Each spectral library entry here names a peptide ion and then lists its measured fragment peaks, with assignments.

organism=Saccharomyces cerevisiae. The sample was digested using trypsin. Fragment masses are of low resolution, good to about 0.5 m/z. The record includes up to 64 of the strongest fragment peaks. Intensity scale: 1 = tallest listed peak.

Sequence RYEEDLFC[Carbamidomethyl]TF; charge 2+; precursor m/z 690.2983
m/z:761.0 i:1.00
m/z:806.4 i:1.00 assignment:b6
m/z:635.8 i:0.76
m/z:953.5 i:0.73 assignment:b7
m/z:844.5 i:0.71
m/z:636.3 i:0.61
m/z:761.5 i:0.60
m/z:422.2 i:0.58
m/z:573.4 i:0.53
m/z:693.3 i:0.46 assignment:b5
m/z:954.5 i:0.44 assignment:b7 iso1
m/z:807.4 i:0.41 assignment:b6 iso1
m/z:572.4 i:0.40
m/z:773.5 i:0.39
m/z:774.5 i:0.38
m/z:843.5 i:0.36
m/z:660.9 i:0.35
m/z:845.5 i:0.34
m/z:511.8 i:0.34
m/z:957.6 i:0.31
m/z:685.5 i:0.31
m/z:1113.5 i:0.30 assignment:b8
m/z:267.2 i:0.30 assignment:y2
m/z:423.2 i:0.29
m/z:512.3 i:0.27
m/z:817.5 i:0.26
m/z:607.3 i:0.26
m/z:818.0 i:0.25
m/z:694.3 i:0.24 assignment:b5 iso1
m/z:562.3 i:0.23
m/z:772.5 i:0.22
m/z:427.2 i:0.21 assignment:y3
m/z:293.2 i:0.21
m/z:574.4 i:0.20
m/z:273.2 i:0.20
m/z:899.5 i:0.19
m/z:818.5 i:0.19
m/z:535.3 i:0.18
m/z:408.2 i:0.17
m/z:294.2 i:0.17
m/z:611.4 i:0.16
m/z:548.3 i:0.16
m/z:681.4 i:0.16 assignment:precursor-H2O²⁺
m/z:684.4 i:0.15
m/z:808.4 i:0.15
m/z:1086.7 i:0.14
m/z:578.3 i:0.14 assignment:b4
m/z:277.2 i:0.14
m/z:681.3 i:0.14
m/z:684.7 i:0.14
m/z:611.9 i:0.14
m/z:259.1 i:0.13
m/z:391.2 i:0.13
m/z:504.3 i:0.13
m/z:306.2 i:0.13
m/z:899.0 i:0.13
m/z:243.2 i:0.12
m/z:694.3 i:0.12
m/z:661.4 i:0.12
m/z:535.3 i:0.12
m/z:1114.5 i:0.12 assignment:b8 iso1
m/z:686.5 i:0.12
m/z:631.9 i:0.12
m/z:522.3 i:0.12
Match probability: 0.99